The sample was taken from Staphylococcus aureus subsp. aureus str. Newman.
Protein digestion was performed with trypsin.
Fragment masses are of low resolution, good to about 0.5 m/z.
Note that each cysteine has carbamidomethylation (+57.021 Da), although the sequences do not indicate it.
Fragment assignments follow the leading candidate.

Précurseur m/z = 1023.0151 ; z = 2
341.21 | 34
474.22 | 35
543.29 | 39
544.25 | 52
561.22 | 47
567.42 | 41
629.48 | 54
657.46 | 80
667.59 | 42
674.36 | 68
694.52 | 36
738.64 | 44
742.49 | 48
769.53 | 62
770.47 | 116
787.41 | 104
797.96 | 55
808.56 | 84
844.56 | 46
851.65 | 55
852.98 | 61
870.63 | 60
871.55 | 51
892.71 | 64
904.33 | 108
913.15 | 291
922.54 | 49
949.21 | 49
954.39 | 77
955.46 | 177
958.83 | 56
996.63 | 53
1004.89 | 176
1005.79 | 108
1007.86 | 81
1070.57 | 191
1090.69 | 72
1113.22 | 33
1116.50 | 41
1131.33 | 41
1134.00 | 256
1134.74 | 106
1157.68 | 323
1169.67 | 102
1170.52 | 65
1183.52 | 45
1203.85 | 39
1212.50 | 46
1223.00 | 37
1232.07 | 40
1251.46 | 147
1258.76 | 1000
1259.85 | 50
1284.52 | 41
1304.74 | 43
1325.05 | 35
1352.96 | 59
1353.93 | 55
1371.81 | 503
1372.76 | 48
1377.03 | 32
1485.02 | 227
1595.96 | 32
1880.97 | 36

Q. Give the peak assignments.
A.
| m/z | ion |
|---|---|
| 474.22 | y4 |
| 694.52 | y6 +GY |
| 808.56 | y7 +N |
| 955.46 | y8 +F |
| 1070.57 | y9 +D |
| 1157.68 | y10 +S |
| 1258.76 | y11 +T |
| 1371.81 | y12 +I |
| 1485.02 | y13 +L |
| 913.15 | y16 2+ +PNE |
| 561.22 | b5 |
| 674.36 | b6 +L |
| 787.41 | b7 +I |
| 1090.69 | b10 +TSD |
| 1595.96 | y14-H2O |
| 904.33 | y16-H2O 2+ |
| 543.29 | b5-H2O |
| 544.25 | b5-NH3 |
| 657.46 | b6-NH3 |
| 769.53 | b7-H2O |
| 770.47 | b7-NH3 |
| 870.63 | b8-H2O |
| 1880.97 | b17-H2O |
| 1259.85 | y11 13C |
| 1372.76 | y12 13C |

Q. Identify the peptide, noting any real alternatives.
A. YGPNELITSDFNGYLITK
Assignment confidence: very high, 99%